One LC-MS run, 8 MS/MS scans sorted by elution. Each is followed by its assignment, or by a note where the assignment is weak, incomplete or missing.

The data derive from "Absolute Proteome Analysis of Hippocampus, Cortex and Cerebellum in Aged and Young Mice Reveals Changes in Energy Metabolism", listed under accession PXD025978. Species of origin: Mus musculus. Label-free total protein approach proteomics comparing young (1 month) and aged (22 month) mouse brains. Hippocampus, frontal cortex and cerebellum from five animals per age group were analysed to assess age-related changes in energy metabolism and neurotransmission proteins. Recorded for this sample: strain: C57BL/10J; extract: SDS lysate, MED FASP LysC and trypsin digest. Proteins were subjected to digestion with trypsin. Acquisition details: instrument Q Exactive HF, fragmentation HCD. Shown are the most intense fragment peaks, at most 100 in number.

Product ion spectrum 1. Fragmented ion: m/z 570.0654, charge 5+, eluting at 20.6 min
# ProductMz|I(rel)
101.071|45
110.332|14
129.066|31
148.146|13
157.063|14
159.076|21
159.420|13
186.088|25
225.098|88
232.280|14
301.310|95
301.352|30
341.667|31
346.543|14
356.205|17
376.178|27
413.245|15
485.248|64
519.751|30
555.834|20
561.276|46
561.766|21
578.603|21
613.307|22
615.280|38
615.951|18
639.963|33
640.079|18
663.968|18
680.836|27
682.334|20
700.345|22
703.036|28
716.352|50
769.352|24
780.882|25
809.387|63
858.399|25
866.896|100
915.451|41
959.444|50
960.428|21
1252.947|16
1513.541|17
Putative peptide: RQAEQSSAAGQDGEAGRMDTEEARPAK
Match probability: 0.90
Modified residues: none | Source protein: RNA-binding protein PNO1 (Pno1, Q9CPS7) | Position in protein: 26-52
Annotation: 101.071 = Q immonium, 129.066 = int AG, 159.076 = int SA, 186.088 = int GQ, 341.667 = b6-H2O 2+, 356.205 = b3, 485.248 = b4, 613.307 = b5, 615.280 = b12 2+, 639.963 = y18 3+, 680.836 = y12 2+, 682.334 = b6-H2O, 700.345 = b6, 716.352 = y13 2+, 769.352 = b7-H2O, 780.882 = y14 2+, 809.387 = y15 2+, 858.399 = b8, 866.896 = y16 2+, 959.444 = y18 2+

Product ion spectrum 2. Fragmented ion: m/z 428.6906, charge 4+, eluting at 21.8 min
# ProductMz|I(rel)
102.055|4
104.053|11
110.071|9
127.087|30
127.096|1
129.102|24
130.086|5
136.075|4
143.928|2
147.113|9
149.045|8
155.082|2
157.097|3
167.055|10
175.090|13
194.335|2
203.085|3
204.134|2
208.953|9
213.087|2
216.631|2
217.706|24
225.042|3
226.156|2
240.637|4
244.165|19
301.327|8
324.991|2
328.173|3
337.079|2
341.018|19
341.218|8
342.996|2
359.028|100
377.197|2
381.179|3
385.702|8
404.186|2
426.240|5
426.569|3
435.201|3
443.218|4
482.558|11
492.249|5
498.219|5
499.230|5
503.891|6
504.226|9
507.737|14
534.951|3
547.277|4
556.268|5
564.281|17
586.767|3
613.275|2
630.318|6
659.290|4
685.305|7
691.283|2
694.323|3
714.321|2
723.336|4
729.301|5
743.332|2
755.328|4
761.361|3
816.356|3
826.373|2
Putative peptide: AMGNRPMEMM(ox)DREK
Match probability: 0.70
Close rivals: AMGNRPMEM(ox)MDREK (confidence 0.10); AMGNRPM(ox)EMMDREK (confidence 0.05)
Positional isomers that this scan does not fully resolve.
Annotation, taking the likeliest candidate: 102.055 = E immonium, 104.053 = M immonium, 129.102 = y1-H2O, 130.086 = y1-NH3, 147.113 = y1, 175.090 = a2, 203.085 = b2, 216.631 = y3 2+, 503.891 = y12 3+, 504.226 = y12 3+ 13C, 547.277 = y4, 630.318 = y5-CH4SO, 694.323 = y5, 723.336 = y12-CH4SO 2+, 755.328 = y12 2+, 761.361 = y6-CH4SO

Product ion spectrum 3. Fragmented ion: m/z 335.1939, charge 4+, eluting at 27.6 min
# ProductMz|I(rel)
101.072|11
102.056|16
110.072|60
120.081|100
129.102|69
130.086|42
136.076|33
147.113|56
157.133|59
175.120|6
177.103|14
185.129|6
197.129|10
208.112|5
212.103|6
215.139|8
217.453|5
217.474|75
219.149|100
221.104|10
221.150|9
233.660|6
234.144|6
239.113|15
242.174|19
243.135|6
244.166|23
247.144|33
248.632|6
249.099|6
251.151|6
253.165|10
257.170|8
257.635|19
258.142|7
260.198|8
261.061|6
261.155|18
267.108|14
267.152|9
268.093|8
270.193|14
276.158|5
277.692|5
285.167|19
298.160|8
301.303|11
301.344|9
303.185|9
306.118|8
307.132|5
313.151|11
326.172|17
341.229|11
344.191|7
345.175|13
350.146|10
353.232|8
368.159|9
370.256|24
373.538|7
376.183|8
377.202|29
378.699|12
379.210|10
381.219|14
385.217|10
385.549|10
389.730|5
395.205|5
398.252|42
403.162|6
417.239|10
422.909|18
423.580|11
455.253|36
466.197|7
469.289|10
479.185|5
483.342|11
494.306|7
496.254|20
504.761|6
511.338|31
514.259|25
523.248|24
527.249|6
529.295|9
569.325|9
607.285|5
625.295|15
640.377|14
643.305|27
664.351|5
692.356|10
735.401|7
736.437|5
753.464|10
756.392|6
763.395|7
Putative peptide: AIRQIIEHTEK
Match probability: 0.99
Modified residues: none | Source protein: Diacylglycerol kinase delta (Dgkd, E9PUQ8) | Position in protein: 619-629
Annotation: 101.072 = Q immonium, 102.056 = E immonium, 110.072 = H immonium, 129.102 = y1-H2O, 130.086 = y1-NH3, 147.113 = y1, 157.133 = a2, 185.129 = b2, 248.632 = y4-H2O 2+, 257.635 = y4 2+, 258.142 = y2-H2O, 276.158 = y2, 313.151 = y5-H2O 2+, 341.229 = b3, 350.146 = int EHT-H2O, 368.159 = int EHT, 377.202 = y3, 378.699 = y6 2+, 385.217 = y9 3+, 385.549 = y9 3+ 13C, 398.252 = int IRQ, 422.909 = y10 3+, 469.289 = b4, 496.254 = y4-H2O, 511.338 = int IRQI, 514.259 = y4, 625.295 = y5-H2O, 643.305 = y5, 756.392 = y6

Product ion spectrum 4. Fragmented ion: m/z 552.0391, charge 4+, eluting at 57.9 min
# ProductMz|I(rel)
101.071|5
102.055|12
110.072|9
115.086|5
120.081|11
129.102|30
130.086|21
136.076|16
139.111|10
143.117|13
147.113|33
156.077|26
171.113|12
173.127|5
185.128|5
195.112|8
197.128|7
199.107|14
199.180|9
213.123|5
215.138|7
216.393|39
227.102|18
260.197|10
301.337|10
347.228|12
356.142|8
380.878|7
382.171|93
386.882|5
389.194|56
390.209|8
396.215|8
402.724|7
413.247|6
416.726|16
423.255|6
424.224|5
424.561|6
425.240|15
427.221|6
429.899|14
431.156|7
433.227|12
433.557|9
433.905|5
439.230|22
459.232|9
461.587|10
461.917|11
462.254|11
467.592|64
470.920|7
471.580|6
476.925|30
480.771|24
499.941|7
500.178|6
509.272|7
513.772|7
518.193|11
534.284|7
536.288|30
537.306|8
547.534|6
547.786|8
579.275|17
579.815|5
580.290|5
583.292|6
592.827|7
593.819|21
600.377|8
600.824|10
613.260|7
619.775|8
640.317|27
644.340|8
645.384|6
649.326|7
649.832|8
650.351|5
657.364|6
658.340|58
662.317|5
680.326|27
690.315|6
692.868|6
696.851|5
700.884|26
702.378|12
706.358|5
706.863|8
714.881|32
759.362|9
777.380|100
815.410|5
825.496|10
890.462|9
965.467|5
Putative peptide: DRRYAGLKPEELPTCESLK
Match probability: 0.99
Modified residues: none | Source protein: Phosphoglycerate mutase 2 (Pgam2, O70250) | Position in protein: 139-157
Annotation: 102.055 = E immonium, 129.102 = y1-H2O, 130.086 = y1-NH3, 136.076 = Y immonium, 143.117 = int GL-CO, 147.113 = y1, 171.113 = int GL, 199.107 = int PT, 227.102 = int PE, 260.197 = y2, 347.228 = y3, 356.142 = int PEE, 389.194 = y7 2+, 396.215 = b10 3+, 416.726 = b7 2+, 431.156 = int PTCE, 439.230 = b11 3+, 476.925 = b12 3+, 480.771 = b8 2+, 509.272 = b13 3+, 518.193 = int PTCES, 547.534 = precursor-H2O 4+, 547.786 = precursor-NH3 4+, 579.275 = y5, 593.819 = b10 2+, 649.832 = b11-NH3 2+, 658.340 = b11 2+, 662.317 = y6-H2O, 680.326 = y6, 714.881 = b12 2+, 759.362 = y7-H2O, 777.380 = y7, 815.410 = b7-NH3, 890.462 = y8

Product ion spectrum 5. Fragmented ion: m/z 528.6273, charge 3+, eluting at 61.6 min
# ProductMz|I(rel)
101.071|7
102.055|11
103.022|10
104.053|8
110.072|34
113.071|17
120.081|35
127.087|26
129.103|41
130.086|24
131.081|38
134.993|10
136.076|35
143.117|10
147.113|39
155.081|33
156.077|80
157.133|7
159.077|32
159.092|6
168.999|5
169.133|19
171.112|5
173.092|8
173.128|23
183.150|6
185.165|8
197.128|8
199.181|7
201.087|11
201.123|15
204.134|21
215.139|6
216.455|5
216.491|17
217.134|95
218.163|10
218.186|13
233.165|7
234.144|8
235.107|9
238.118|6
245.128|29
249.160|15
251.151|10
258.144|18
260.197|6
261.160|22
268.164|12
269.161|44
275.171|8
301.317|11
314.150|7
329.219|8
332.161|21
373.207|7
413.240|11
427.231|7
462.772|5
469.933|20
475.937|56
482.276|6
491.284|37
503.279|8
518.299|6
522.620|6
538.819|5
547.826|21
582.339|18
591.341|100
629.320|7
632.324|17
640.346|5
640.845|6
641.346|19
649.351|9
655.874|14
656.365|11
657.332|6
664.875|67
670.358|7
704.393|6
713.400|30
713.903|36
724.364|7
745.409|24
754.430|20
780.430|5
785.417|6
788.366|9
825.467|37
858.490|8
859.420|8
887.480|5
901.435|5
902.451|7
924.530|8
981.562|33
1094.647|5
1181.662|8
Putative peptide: GTPFSLGVALSRGHGK
Match probability: 0.99
Modified residues: none | Source protein: Voltage-dependent calcium channel subunit alpha-2/delta-3 (Cacna2d3, Q9Z1L5) | Position in protein: 611-626
Annotation: 110.072 = H immonium, 120.081 = F immonium, 129.103 = y1-H2O, 130.086 = y1-NH3, 131.081 = a2, 147.113 = y1, 159.077 = b2, 204.134 = y2, 238.118 = b3-H2O, 258.144 = int SLG, 314.150 = int PFS-H2O, 332.161 = int PFS, 413.240 = y8 2+, 462.772 = y9 2+, 475.937 = y14 3+, 482.276 = y10-H2O 2+, 491.284 = y10 2+, 522.620 = precursor-H2O 3+, 538.819 = y11-H2O 2+, 547.826 = y11 2+, 582.339 = y12-H2O 2+, 591.341 = y12 2+, 641.346 = y6, 655.874 = y13-H2O 2+, 656.365 = y13-NH3 2+, 664.875 = y13 2+, 704.393 = y14-H2O 2+, 713.400 = y14 2+, 713.903 = y14 2+ 13C, 754.430 = y7, 825.467 = y8, 924.530 = y9, 981.562 = y10, 1094.647 = y11, 1181.662 = y12

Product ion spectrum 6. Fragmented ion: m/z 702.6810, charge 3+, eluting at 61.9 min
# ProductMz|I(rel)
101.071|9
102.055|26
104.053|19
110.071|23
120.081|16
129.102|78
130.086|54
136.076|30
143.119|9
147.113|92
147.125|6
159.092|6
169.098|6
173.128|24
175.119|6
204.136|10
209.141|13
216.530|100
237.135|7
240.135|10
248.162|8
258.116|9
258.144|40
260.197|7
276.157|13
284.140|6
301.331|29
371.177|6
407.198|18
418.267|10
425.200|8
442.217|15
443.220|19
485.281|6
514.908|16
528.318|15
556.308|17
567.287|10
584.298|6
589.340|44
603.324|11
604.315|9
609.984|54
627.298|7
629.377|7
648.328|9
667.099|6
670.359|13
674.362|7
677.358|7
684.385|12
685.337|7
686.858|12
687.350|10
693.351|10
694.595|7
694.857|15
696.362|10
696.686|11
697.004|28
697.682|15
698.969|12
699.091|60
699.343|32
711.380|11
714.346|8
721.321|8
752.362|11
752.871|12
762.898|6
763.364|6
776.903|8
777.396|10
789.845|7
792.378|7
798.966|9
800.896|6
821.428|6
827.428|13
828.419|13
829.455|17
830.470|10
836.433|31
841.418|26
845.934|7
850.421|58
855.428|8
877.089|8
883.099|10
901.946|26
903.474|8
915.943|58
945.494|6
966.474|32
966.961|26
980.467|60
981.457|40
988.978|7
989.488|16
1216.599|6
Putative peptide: YDHMRSALLERMPVMEK
Match probability: 0.90
Modified residues: none | Source protein: AP-1 complex subunit gamma-1 (Ap1g1, P22892) | Position in protein: 573-589
Annotation: 102.055 = E immonium, 104.053 = M immonium, 110.071 = H immonium, 129.102 = y1-H2O, 130.086 = y1-NH3, 136.076 = Y immonium, 147.113 = y1, 258.144 = y2-H2O, 276.157 = y2, 407.198 = y3, 603.324 = y5, 609.984 = y15 3+, 648.328 = y16 3+, 696.686 = precursor-H2O 3+, 697.004 = precursor-NH3 3+, 752.362 = b12 2+, 752.871 = b12 2+ 13C, 792.378 = b13-NH3 2+, 800.896 = b13 2+, 841.418 = b14-H2O 2+, 845.934 = y14 2+, 850.421 = b14 2+, 915.943 = b15 2+, 980.467 = b16 2+, 1216.599 = b10

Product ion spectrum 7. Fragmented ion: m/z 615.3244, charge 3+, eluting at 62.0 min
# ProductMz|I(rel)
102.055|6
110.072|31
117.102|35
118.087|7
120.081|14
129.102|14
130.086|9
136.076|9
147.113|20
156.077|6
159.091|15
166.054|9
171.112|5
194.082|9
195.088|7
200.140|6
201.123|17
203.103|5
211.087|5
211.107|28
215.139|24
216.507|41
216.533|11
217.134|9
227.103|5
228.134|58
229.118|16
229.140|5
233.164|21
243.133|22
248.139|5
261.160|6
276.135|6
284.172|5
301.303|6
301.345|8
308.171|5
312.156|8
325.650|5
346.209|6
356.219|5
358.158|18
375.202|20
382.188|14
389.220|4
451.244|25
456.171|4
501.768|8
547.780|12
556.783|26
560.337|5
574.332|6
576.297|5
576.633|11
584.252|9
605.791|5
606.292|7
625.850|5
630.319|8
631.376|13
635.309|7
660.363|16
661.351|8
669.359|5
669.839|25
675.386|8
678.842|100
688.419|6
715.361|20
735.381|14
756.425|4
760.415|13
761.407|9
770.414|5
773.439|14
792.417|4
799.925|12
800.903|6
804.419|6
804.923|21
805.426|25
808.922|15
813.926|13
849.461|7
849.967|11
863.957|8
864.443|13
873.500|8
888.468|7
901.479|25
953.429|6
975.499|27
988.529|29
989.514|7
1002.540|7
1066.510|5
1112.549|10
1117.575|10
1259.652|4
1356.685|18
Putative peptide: VQFIPFHSDLGYRHK
Match probability: 0.99
Modified residues: none | Source protein: Lysophosphatidylserine lipase ABHD12 (Abhd12, Q99LR1) | Position in protein: 359-373
Annotation: 110.072 = H immonium, 120.081 = F immonium, 129.102 = y1-H2O, 130.086 = y1-NH3, 136.076 = Y immonium, 147.113 = y1, 171.112 = int LG, 200.140 = a2, 201.123 = int DL-CO, 211.107 = b2-NH3, 228.134 = b2, 229.118 = int DL, 229.140 = b2 13C, 233.164 = int FI-CO, 248.139 = int QF-CO, 261.160 = int FI, 276.135 = int QF, 284.172 = y2, 375.202 = b3, 382.188 = int PFH, 389.220 = int QFI, 547.780 = y9-H2O 2+, 556.783 = y9 2+, 630.319 = y10 2+, 660.363 = y5, 669.839 = y11-H2O 2+, 678.842 = y11 2+, 735.381 = y12 2+, 756.425 = y6-NH3, 773.439 = y6, 799.925 = y13-H2O 2+, 808.922 = y13 2+, 863.957 = y14-H2O 2+, 864.443 = y14-NH3 2+, 888.468 = y7, 975.499 = y8, 1112.549 = y9, 1356.685 = y11

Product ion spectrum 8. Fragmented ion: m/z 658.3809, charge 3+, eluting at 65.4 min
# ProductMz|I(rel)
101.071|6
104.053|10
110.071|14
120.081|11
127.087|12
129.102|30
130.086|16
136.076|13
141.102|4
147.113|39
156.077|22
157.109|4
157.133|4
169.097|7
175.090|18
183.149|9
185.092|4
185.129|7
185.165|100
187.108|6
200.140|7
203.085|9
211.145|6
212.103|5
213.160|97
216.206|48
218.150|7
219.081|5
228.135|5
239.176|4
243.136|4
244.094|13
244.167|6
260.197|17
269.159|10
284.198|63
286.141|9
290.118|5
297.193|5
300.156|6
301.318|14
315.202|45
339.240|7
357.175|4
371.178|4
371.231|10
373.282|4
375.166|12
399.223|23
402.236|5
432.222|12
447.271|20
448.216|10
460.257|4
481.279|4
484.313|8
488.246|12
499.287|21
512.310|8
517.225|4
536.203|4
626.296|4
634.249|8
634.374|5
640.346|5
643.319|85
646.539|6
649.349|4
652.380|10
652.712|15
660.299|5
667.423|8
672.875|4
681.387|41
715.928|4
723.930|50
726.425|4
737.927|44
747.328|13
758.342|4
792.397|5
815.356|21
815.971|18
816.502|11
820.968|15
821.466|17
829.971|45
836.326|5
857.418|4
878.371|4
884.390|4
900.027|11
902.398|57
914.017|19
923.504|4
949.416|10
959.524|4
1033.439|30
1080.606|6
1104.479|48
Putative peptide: RQPRLLEPGSLGGIPSPAK
Match probability: 0.90
Modified residues: none | Source protein: Mitochondrial import inner membrane translocase subunit Tim22 (Timm22, Q9CQ85) | Position in protein: 37-55
Annotation: 101.071 = Q immonium, 129.102 = y1-H2O, 130.086 = y1-NH3, 147.113 = y1, 200.140 = y2-H2O, 218.150 = y2, 228.135 = int LGG, 297.193 = y3-H2O, 315.202 = y3, 402.236 = y4, 447.271 = b7 2+, 481.279 = y5-H2O, 499.287 = y5, 634.374 = b5-NH3, 652.380 = precursor-H2O 3+, 652.712 = precursor-NH3 3+, 672.875 = b13-NH3 2+, 681.387 = b13 2+, 726.425 = y8, 737.927 = b14 2+, 820.968 = b16-H2O 2+, 821.466 = b16-NH3 2+, 829.971 = b16 2+, 914.017 = b18 2+, 1080.606 = y12